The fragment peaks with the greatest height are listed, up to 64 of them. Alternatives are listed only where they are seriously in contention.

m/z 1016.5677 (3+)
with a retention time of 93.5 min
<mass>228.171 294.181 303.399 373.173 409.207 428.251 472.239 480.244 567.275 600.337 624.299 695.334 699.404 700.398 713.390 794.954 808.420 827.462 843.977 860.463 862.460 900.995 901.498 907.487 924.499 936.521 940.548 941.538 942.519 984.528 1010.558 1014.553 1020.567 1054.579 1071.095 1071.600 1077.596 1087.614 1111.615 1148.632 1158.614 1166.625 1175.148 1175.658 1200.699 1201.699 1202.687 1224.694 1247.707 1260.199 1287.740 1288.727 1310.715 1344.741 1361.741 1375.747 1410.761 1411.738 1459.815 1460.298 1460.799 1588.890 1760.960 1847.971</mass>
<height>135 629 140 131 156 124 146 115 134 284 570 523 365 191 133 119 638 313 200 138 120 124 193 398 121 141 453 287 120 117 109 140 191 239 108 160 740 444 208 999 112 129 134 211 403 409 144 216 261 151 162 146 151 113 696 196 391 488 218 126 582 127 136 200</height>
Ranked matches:
#1 KVAETAVQLFISGDKVNVAGLVLAGSADFK (high)
Modified residues: none; Molecular formula: C138H227N35O42; Calculated monoisotopic mass: 3046.6703 Da; Precursor mass error: +3.6 ppm; Cleavages seen: 27 of 29; Organism: Homo sapiens; Order taken from the database: A3-E4, F29-K30
Interpreted peaks: 228.171: b(2), 294.181: y(2), 373.173: int(AETA), 409.207: y(3), 428.251: b(4), 480.244: y(4), 567.275: y(5), 600.337: b(6), 624.299: y(6), 695.334: y(7), 699.404: b(7), 794.954: y(16)++, 808.420: y(8), 827.462: b(8), 843.977: b(16)++, 900.995: b(17)++, 901.498: b(17)++ isotope, 907.487: y(9), 924.499: y(19)++, 940.548: b(9), 941.538: b(18)-H2O++, 1010.558: p-H2O+++, 1014.553: b(20)++, 1020.567: y(10), 1054.579: y(21)++, 1071.095: b(21)++, 1071.600: b(21)++ isotope, 1077.596: y(11), 1087.614: b(10), 1111.615: b(22)-H2O++, 1148.632: y(12), 1166.625: y(23)-NH3++, 1175.148: y(23)++, 1175.658: y(23)++ isotope, 1200.699: b(11), 1201.699: b(11) isotope, 1224.694: y(24)++, 1247.707: y(13), 1260.199: y(25)++, 1287.740: b(12), 1310.715: y(26)++, 1344.741: b(13), 1361.741: y(14), 1410.761: y(28)++, 1460.298: y(29)++, 1460.799: y(15), 1588.890: y(16), 1760.960: y(18), 1847.971: y(19)

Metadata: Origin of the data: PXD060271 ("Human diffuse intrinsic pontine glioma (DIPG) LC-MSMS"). This sample is of Homo sapiens origin. Experimental condition: material: cells; extract: anti-Flag immunoprecipitation. Proteolysis: trypsin. Spectra from Q Exactive HF, fragmentation method HCD.